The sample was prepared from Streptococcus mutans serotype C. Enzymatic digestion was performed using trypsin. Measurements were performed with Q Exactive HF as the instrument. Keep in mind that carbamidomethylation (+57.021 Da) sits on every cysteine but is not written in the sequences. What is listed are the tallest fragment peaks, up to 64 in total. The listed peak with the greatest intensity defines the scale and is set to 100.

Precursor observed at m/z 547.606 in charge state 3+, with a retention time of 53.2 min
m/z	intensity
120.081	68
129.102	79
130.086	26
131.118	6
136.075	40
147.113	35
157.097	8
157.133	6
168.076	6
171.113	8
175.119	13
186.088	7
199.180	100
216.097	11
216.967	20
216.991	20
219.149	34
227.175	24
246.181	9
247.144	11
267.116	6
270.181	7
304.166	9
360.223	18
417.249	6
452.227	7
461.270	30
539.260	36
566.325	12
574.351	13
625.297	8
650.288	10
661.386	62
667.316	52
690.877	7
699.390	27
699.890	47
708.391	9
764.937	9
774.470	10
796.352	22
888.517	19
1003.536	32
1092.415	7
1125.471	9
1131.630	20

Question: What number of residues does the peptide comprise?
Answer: The peptide is 15 residues long.

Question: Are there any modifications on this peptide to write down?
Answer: None.

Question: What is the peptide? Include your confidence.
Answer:
1. FVGLVGSNAEQSYNR, firm, 99%

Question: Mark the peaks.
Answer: y1 (175.119), y3 (452.227), y4 (539.260), y5 (667.316), y6 (796.352), b2 (247.144), b3 (304.166), b4 (417.249), y5-NH3 (650.288), a2 (219.149), internal VGL (270.181), immonium F (120.081), immonium Y (136.075)
Another precursor seems to contribute: ILQGVKDNLSLTNVK, 3+, precursor 547.99. Ions: y1 (147.113), b2 (227.175), y2 (246.181), y3 (360.223), y4 (461.270), y5 (574.351), y6 (661.386), y7 (774.470), y8 (888.517), y9 (1003.536), y10 (1131.630)